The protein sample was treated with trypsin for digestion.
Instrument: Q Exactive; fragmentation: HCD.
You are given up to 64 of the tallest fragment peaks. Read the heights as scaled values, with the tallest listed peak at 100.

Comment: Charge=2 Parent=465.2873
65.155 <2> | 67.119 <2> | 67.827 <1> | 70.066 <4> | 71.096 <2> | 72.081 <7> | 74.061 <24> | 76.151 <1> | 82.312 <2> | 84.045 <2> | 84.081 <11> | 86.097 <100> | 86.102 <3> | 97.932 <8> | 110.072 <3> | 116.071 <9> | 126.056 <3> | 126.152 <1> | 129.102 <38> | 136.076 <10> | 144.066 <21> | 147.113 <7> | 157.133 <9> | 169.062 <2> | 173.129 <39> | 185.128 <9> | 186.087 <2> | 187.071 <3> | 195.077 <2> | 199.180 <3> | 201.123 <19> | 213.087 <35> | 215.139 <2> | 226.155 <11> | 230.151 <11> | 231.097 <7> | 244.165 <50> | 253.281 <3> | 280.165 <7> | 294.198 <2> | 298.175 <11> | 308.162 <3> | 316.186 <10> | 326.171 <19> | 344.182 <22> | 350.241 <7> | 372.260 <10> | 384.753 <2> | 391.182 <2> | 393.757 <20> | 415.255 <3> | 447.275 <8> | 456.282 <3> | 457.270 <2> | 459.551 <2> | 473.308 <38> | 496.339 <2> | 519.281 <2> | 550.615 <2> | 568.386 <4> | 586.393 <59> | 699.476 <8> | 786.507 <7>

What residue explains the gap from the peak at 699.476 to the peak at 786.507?
For a gap of 87.031, the match is serine (S), with residue mass 87.032.

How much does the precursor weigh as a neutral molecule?
928.560 Da; that is (m/z − 1.00728) times 2.

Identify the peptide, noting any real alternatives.
(ac)-TSLLTKPK (99%)

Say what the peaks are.
70.066 [P immonium], 74.061 [T immonium], 84.081 [K-NH3 immonium], 86.097 [L/I immonium], 116.071 [a1], 129.102 [y1-H2O], 144.066 [b1], 147.113 [y1], 173.129 [internal SL-CO], 201.123 [internal SL], 213.087 [b2-H2O], 215.139 [internal LT], 226.155 [y2-H2O], 230.151 [internal TK], 231.097 [b2], 244.165 [y2], 316.186 [a3], 326.171 [b3-H2O], 344.182 [b3], 350.241 [y6++], 372.260 [y3], 384.753 [y7-H2O++], 393.757 [y7++], 415.255 [internal SLLT], 456.282 [prec-H2O++], 457.270 [b4], 473.308 [y4], 568.386 [y5-H2O], 586.393 [y5], 699.476 [y6], 786.507 [y7]

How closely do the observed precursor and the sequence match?
From the calculated m/z, 465.2869, an error of +0.8 ppm follows.

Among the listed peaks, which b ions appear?
b1, b2, b3 and b4.

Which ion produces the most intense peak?
That's L/I immonium at m/z 86.097, in other words the immonium ion of leucine or isoleucine.

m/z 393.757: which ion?
The annotation at m/z 393.757 is y7++, which stands for the last 7 residues (SLLTKPK), charge 2+.